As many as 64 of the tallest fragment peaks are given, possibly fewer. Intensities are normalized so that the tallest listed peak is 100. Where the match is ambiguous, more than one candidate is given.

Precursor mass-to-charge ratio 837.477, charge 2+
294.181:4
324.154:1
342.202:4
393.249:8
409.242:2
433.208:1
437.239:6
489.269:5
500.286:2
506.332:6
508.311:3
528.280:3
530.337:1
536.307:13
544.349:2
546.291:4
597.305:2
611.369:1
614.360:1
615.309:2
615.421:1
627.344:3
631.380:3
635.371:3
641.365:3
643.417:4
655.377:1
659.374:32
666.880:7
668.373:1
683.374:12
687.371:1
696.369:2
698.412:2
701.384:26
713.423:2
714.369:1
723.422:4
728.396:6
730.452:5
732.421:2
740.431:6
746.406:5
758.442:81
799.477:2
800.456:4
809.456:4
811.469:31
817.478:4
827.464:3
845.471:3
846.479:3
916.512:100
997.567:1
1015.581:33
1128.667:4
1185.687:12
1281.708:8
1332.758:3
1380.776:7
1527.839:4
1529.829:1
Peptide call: QRGIFARSVLQ[Deamidated]IER [50%]
Precursor neutral mass: 1672.939 Da
What each peak is:
546.291	y4
659.374	y5
758.442	y6
845.471	y7
1332.758	y11
666.880	y11(2+)
916.512	b8
1015.581	b9
1128.667	b10
528.280	y4-H2O
641.365	y5-H2O
740.431	y6-H2O
827.464	y7-H2O
811.469	b7-H2O
997.567	b9-H2O
342.202	internal VLQ[Deamidated]
846.479	y7+i

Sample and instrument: The digesting enzyme was trypsin. How were the spectra acquired? On LTQ Orbitrap Velos, using CID.